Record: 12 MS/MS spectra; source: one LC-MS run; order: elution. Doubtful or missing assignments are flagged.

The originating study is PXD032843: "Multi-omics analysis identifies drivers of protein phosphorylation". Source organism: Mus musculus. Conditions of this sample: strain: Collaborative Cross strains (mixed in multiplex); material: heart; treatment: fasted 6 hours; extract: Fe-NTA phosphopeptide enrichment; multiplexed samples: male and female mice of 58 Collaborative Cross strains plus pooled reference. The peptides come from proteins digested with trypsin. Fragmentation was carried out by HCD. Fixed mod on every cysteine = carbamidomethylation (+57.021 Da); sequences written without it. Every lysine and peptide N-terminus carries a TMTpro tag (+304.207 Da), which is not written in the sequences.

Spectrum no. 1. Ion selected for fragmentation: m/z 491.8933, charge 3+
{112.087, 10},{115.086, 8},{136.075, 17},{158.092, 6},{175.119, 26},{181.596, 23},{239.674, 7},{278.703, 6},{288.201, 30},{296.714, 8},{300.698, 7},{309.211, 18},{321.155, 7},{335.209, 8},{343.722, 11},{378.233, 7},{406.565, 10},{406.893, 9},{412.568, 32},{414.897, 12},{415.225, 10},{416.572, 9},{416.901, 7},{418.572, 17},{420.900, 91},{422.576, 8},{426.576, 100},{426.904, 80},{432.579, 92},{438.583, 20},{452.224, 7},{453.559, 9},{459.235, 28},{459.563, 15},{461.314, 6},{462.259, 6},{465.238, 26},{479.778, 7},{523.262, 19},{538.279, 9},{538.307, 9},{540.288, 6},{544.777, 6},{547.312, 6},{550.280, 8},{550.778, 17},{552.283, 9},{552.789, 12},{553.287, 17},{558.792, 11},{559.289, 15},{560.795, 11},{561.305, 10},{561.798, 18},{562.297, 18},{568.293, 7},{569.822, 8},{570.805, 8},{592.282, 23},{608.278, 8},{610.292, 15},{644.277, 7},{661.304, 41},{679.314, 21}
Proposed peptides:
1. RRS(ph)S(ph)ANYR, 99%
Calculated monoisotopic mass: 1472.6611 Da | Explained intensity: 16% | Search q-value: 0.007
Assigned peaks: 459.235 -> precursor-H3PO4+++; 175.119 -> y1; 592.282 -> y5-H3PO4; 523.262 -> y4; 309.211 -> b2++; 136.075 -> imm(Y); 343.722 -> b3-H3PO4++; 112.087 -> imm(R-NH3); 321.155 -> y2-NH3; 452.224 -> y3; 300.698 -> b2-NH3++; 158.092 -> y1-NH3; 461.314 -> b1

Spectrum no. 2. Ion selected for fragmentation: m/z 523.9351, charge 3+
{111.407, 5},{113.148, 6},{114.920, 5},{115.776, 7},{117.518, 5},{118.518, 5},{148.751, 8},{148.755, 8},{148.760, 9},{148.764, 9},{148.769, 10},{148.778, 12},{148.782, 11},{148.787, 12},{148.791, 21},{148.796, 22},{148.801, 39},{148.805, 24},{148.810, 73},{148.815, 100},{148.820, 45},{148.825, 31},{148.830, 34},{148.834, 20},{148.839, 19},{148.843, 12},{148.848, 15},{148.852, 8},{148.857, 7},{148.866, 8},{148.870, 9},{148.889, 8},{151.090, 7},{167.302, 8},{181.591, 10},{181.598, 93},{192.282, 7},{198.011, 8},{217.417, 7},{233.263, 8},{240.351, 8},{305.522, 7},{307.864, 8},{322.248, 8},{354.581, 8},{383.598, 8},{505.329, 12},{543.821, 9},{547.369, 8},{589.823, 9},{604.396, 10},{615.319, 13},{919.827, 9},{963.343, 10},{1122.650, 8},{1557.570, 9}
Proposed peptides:
1. SIVPSS(ph)PQSQR, 75%
2. SIVPS(ph)SPQSQR, 10%
Assigned peaks for the first candidate: 615.319 -> y5; 505.329 -> b2; 604.396 -> b3

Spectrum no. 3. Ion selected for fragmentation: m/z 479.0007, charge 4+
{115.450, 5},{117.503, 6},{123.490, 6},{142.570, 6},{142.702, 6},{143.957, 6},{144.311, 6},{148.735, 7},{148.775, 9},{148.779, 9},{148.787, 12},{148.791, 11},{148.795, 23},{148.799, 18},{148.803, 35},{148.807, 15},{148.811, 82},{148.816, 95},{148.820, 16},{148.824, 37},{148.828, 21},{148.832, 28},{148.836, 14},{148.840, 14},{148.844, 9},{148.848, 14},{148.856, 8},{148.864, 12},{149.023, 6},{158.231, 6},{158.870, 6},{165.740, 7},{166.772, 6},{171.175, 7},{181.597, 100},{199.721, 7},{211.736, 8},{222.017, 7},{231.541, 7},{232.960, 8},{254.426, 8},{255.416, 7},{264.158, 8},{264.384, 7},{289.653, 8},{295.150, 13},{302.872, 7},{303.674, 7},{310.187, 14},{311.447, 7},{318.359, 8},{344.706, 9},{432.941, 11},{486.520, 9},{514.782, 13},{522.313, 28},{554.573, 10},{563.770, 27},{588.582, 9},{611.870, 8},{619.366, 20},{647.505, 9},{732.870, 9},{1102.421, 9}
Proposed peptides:
1. RGST(ph)PWGPAPPLHR, 65%
2. RGS(ph)TPWGPAPPLHR, 25%
Assigned peaks for the first candidate: 522.313 -> y4; 563.770 -> b7++; 619.366 -> y5; 310.187 -> y5++; 295.150 -> y2-NH3; 514.782 -> b7-H3PO4++; 344.706 -> b4-H3PO4++

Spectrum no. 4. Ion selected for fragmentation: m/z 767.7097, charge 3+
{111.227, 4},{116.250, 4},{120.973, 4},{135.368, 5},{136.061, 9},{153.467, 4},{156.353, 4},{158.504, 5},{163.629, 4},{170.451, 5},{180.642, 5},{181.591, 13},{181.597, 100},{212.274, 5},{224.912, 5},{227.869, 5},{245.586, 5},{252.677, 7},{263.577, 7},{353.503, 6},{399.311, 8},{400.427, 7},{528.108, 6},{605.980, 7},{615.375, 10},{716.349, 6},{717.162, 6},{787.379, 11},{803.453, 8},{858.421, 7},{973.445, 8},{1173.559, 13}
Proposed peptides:
1. IS(ph)QTSQVSIDAAHGYSPR, 50%
2. ISQTS(ph)QVSIDAAHGYSPR, 30%
3. ISQT(ph)SQVSIDAAHGYSPR, 10%
Assigned peaks for the first candidate: 1173.559 -> y11; 787.379 -> y7; 615.375 -> b3-H3PO4; 803.453 -> b5-H3PO4; 973.445 -> y9; 858.421 -> y8; 716.349 -> y6

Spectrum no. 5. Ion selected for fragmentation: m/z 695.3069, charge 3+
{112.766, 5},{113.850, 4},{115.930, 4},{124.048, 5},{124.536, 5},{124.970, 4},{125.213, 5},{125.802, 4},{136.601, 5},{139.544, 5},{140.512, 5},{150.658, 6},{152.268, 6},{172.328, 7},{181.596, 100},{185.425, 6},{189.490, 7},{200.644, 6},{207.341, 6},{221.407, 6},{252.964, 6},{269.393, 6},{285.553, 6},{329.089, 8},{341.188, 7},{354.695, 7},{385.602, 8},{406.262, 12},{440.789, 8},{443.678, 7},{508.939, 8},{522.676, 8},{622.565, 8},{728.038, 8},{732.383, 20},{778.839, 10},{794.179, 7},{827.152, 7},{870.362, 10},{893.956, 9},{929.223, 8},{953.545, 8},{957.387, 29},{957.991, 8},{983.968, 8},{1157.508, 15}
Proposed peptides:
1. TQS(ph)EPSLSCQEMFR, 85%
2. something else, 15%
Calculated monoisotopic mass: 2082.9076 Da | Explained intensity: 19% | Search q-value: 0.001
Assigned peaks: 957.387 -> y7; 732.383 -> b4-H3PO4; 1157.508 -> y9; 406.262 -> b1; 870.362 -> y6

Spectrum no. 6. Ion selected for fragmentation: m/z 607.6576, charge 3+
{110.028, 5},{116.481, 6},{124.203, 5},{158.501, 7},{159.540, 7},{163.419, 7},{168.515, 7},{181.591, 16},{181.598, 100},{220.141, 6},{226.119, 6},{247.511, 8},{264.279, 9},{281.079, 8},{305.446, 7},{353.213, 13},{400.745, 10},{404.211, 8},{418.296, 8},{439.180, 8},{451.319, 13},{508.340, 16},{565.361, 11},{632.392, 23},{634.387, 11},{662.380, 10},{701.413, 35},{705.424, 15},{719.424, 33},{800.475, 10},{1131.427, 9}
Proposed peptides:
1. IDVSVEAAS(ph)GGK, 98%
Calculated monoisotopic mass: 1819.9578 Da | Explained intensity: 43% | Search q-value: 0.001
Assigned peaks: 701.413 -> b4-H2O; 719.424 -> b4; 632.392 -> b3; 508.340 -> y2; 705.424 -> y5-H3PO4; 451.319 -> y1; 353.213 -> y5-H3PO4++; 565.361 -> y3; 634.387 -> y4-H3PO4; 800.475 -> b5-H2O; 418.296 -> b1

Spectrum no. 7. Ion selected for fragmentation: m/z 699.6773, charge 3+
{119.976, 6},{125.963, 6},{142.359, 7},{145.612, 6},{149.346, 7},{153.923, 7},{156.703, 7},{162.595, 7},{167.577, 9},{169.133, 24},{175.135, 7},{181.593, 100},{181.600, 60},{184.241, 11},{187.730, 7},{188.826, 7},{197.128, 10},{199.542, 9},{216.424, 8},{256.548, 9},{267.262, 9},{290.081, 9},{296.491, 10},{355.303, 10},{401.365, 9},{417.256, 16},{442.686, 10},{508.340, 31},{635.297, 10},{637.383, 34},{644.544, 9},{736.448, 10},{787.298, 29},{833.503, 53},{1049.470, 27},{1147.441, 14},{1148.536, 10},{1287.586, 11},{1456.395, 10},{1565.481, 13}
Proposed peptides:
1. S(ph)MDSLCSVPVEGK, 70%
2. SMDS(ph)LCSVPVEGK, 20%
Assigned peaks for the first candidate: 833.503 -> y5; 637.383 -> y3; 508.340 -> y2; 787.298 -> b4-H2O; 417.256 -> y5++; 1147.441 -> b7-H2O; 736.448 -> y4

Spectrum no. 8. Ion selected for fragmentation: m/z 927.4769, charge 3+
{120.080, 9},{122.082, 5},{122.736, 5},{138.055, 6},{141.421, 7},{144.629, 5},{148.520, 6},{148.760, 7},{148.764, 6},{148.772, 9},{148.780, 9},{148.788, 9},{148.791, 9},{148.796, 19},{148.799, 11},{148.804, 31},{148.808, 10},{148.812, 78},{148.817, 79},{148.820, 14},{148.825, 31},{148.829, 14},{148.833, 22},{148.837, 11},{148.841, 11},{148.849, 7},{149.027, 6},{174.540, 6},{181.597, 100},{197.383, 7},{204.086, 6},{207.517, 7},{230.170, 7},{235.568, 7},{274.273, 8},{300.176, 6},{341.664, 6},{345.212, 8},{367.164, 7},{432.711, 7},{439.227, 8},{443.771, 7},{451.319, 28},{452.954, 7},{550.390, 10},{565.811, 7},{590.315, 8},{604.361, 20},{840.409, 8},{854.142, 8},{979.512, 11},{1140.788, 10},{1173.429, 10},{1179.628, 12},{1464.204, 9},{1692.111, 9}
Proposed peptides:
1. VAEFNNVTPLSEEEVTS(ph)VK, 40%
2. VAEFNNVTPLSEEEVT(ph)SVK, 25%
3. VAEFNNVTPLS(ph)EEEVTSVK, 20%
Assigned peaks for the first candidate: 451.319 -> y1; 604.361 -> b3; 1179.628 -> b8; 979.512 -> b6; 550.390 -> y2; 120.080 -> imm(F)

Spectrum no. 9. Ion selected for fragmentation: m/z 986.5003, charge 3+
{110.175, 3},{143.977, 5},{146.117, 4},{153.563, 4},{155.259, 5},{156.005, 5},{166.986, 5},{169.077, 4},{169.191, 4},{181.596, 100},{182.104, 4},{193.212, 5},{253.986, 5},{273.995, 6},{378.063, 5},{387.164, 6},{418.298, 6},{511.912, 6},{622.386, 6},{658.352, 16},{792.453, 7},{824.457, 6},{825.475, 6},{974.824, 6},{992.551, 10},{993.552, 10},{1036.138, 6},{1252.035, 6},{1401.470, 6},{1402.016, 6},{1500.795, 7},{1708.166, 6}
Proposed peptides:
1. LFGTS(ph)PAAEVTPSPPEPAPALEAPAR, 40%
2. LFGTSPAAEVTPS(ph)PPEPAPALEAPAR, 5%
3. LFGT(ph)SPAAEVTPSPPEPAPALEAPAR, 5%
4. something else, 50%
Assigned peaks for the first candidate: 658.352 -> y13++; 993.552 -> y10 13C; 992.551 -> y10; 792.453 -> b5-H3PO4; 622.386 -> b3; 418.298 -> b1; 824.457 -> y8

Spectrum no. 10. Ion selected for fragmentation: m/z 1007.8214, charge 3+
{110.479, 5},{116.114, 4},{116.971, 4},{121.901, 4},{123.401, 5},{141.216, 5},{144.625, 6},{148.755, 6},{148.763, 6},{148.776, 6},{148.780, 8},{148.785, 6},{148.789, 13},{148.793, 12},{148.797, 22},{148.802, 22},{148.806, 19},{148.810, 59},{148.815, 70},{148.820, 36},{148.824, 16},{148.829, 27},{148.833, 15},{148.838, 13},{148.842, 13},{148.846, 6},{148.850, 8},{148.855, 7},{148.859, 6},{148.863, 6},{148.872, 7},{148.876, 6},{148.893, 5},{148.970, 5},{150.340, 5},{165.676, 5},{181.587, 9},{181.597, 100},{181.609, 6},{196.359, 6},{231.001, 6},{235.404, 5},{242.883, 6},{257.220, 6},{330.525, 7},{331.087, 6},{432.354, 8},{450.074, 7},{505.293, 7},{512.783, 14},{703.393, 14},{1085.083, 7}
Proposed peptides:
1. AEPTPS(ph)PQFPFADMPPPDTYK, 55%
2. something else, 45%
Assigned peaks: 512.783 -> y6++; 703.393 -> b4; 505.293 -> b2

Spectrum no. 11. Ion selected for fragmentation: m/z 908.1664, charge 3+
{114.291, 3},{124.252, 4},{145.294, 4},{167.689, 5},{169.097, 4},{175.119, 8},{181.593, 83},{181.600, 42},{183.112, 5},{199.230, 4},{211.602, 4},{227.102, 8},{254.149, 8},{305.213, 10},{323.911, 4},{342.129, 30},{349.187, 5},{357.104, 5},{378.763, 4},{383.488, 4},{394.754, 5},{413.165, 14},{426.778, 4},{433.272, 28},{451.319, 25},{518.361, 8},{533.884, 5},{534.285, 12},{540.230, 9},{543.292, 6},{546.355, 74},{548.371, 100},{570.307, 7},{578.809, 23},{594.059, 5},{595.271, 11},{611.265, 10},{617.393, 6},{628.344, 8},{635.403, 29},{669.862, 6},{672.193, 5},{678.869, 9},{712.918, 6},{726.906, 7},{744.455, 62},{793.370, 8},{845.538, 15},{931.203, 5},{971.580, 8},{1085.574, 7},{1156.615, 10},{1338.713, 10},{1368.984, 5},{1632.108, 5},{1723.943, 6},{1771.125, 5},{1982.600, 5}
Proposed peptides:
1. QIPTPEDAVTILAGS(ph)PLSPK, 98%
Calculated monoisotopic mass: 2721.4851 Da | Explained intensity: 57% | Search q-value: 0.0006
Assigned peaks: 548.371 -> y2; 546.355 -> b2; 744.455 -> b4; 342.129 -> PED internal; 635.403 -> y3; 433.272 -> b1; 451.319 -> y1; 845.538 -> y5; 413.165 -> PEDA internal; 1156.615 -> b8; 305.213 -> cleaved tag; 1338.713 -> b10-H2O; 611.265 -> PTPEDA internal; 540.230 -> PTPED internal; 971.580 -> y7-H3PO4; 227.102 -> PE internal; 518.361 -> a2; 1085.574 -> b7; 617.393 -> y3-H2O

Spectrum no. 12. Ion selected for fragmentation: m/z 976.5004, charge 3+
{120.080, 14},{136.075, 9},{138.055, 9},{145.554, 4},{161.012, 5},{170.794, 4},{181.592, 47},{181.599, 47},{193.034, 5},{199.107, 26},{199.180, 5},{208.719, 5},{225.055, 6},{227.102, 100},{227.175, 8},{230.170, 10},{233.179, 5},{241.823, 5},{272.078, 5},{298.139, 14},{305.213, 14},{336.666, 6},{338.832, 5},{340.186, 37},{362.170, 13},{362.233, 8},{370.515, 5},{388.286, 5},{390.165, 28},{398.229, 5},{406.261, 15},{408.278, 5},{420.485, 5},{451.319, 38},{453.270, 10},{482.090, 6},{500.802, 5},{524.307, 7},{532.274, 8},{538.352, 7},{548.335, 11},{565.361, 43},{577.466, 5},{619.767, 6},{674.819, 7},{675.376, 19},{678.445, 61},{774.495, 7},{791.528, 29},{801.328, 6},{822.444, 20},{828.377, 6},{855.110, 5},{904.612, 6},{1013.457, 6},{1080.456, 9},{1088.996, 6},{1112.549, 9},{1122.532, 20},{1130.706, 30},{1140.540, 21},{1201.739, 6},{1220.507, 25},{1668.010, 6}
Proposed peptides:
1. TWT(ph)FCGTPEYVAPEIILNK, 98%
Calculated monoisotopic mass: 2926.4837 Da | Explained intensity: 50% | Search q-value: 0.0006
Assigned peaks: 678.445 -> y3; 565.361 -> y2; 451.319 -> y1; 340.186 -> PEI internal; 1130.706 -> y7; 791.528 -> y4; 390.165 -> PEY internal; 1220.507 -> b7-H2O; 1140.540 -> b7-H3PO4; 822.444 -> b4-H3PO4; 675.376 -> b3-H3PO4; 406.261 -> b1; 305.213 -> cleaved tag; 298.139 -> APE internal; 120.080 -> imm(F); 548.335 -> y2-NH3; 453.270 -> PEII internal; 1080.456 -> b5; 136.075 -> imm(Y); 774.495 -> y4-NH3; 904.612 -> y5; 1201.739 -> y8